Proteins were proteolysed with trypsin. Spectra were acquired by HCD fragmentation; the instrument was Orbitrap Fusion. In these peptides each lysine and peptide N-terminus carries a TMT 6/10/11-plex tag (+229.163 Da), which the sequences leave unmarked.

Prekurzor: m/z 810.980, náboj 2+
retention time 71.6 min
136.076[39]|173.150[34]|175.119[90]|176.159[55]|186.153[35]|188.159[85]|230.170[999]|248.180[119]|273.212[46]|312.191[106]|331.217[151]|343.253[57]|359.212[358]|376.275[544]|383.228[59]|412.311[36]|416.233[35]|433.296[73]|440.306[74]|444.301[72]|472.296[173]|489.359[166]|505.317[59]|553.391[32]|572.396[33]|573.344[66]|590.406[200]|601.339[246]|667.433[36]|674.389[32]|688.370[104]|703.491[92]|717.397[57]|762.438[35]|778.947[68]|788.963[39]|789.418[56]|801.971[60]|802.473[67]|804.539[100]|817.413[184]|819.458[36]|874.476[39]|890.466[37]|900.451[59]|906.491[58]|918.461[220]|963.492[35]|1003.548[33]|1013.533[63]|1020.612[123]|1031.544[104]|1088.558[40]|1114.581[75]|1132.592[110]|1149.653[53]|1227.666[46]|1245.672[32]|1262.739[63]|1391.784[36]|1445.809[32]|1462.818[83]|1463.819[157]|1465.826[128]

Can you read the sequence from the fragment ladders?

Charge 2+ and m/z 810.980 put the neutral mass of the precursor at 1619.945 Da.

y series from the C-terminal end, starting value H2O + H+ (19.018):
y1 376.275: +357.257 = K(+229.16)
y2 489.359: +113.084 = L/I
y3 590.406: +101.047 = T
y4 703.491: +113.085 = L/I
y5 804.539: +101.048 = T
y7 1020.612: +216.073 = a mass that would fit D + T, or E + S
y8 1149.653: +129.041 = E
y9 1262.739: +113.086 = L/I
From the last y ion to the intact peptide (MH+): 358.21 = E with the terminal +229.16

b ions: N-terminus first, starting mass one proton (1.007):
b1 359.212: +358.205 = E with the terminal +229.16
b2 472.296: +113.084 = L/I
b3 601.339: +129.043 = E
b4 688.370: +87.031 = S
b5 817.413: +129.043 = E
b6 918.461: +101.048 = T
b7 1031.544: +113.083 = L/I
b8 1132.592: +101.048 = T
b9 1245.672: +113.080 = L/I
Delta mass, final b ion to full peptide (MH+ minus water): 357.27 = K(+229.16)

ELESETLTLK, calculated mass 1619.939 Da, is the peptide that was matched. The mass differences alone cannot distinguish L from I.

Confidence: 0.99
Annotated peaks: 230.170: intact tag, 331.217: a1, 359.212: b1, 376.275: y1, 444.301: a2, 472.296: b2, 489.359: y2, 572.396: y3-H2O, 573.344: a3, 590.406: y3, 601.339: b3, 688.370: b4, 703.491: y4, 789.418: a5, 801.971: parent-H2O++, 802.473: parent-H2O++ M+1, 804.539: y5, 817.413: b5, 890.466: a6, 900.451: b6-H2O, 918.461: b6, 1003.548: a7, 1013.533: b7-H2O, 1020.612: y7, 1031.544: b7, 1114.581: b8-H2O, 1132.592: b8, 1149.653: y8, 1227.666: b9-H2O, 1245.672: b9, 1262.739: y9